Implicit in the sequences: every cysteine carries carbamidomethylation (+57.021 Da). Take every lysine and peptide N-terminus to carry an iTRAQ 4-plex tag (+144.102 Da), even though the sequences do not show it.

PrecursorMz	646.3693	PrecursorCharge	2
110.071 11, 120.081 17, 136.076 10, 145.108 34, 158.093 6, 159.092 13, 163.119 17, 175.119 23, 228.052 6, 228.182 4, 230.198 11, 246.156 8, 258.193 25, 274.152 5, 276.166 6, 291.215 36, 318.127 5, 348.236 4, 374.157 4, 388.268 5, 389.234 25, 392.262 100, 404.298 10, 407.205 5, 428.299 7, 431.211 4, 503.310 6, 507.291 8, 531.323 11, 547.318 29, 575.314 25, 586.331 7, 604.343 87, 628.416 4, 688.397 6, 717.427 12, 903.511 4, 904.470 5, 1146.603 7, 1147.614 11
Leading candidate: LMWIPDTK
Reliability: 99%
Mods: only the fixed ones; Error: -0.7 ppm; Explained intensity: 69%; Bond coverage: 7 of 7; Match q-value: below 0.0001; Protein match: DDB1- and CUL4-associated factor 7 (Dcaf7, P61963); Protein's organism: Mus musculus
Annotated peaks:
145.108 → tag ion
159.092 → immonium W
230.198 → a1
258.193 → b1
291.215 → y1
318.127 → MW internal
389.234 → b2
392.262 → y2
431.211 → MWI internal
507.291 → y3
547.318 → a3
575.314 → b3
586.331 → y4-H2O
604.343 → y4
688.397 → b4
717.427 → y5
903.511 → y6

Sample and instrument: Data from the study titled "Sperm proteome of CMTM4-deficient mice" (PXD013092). Derived from Mus musculus. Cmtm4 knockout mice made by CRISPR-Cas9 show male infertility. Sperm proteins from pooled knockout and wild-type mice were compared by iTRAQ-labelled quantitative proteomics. Conditions of this sample: material: sperm; itraq mix: Cmtm4 knockout and wild type. Peptides were produced with trypsin as the protease. Instrument | Q Exactive.